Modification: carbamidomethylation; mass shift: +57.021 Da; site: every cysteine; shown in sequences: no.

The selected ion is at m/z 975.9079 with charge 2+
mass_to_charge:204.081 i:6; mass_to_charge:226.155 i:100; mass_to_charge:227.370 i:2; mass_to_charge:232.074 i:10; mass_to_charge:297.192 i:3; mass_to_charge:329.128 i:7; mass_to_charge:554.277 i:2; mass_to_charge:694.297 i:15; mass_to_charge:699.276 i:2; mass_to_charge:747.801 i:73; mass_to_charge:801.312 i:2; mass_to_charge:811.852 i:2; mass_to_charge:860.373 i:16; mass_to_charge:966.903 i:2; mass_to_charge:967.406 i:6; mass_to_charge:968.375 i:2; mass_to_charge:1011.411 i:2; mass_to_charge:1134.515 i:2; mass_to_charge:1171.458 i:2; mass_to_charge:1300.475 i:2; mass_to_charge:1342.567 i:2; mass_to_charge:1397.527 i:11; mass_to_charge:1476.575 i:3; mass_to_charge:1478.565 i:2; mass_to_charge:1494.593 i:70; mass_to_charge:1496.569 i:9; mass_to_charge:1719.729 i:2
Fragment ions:
m/z 204.081: a2
m/z 226.155: internal-PK
m/z 232.074: b2
m/z 297.192: internal-APK
m/z 329.128: b3
m/z 554.277: b5
m/z 694.297: y7
m/z 699.276: y13(2+)
m/z 747.801: y14(2+)
m/z 811.852: y15(2+)
m/z 860.373: y16(2+)
m/z 966.903: precursor-18(2+)
m/z 967.406: precursor-17(2+)
m/z 1011.411: y10
m/z 1171.458: y11
m/z 1300.475: y12
m/z 1397.527: y13
m/z 1476.575: y14-18
m/z 1494.593: y14
m/z 1719.729: y16
Putative peptide: CAPKPPECTTDSACGSGR
Estimated probability: 90%
Runners-up: -
Mods: only the fixed ones | Error: -0.9 ppm | Matched intensity: 94% | Protein match: OmpA family protein (MXAN_5152, Q1D218) | Taxon: Myxococcus xanthus | Precursor neutral mass: 1949.801 Da

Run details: Sample: Myxococcus xanthus DK 1622. Conditions of this sample: strain: DK1622 derivative. The protease here was trypsin. Measured on Q Exactive.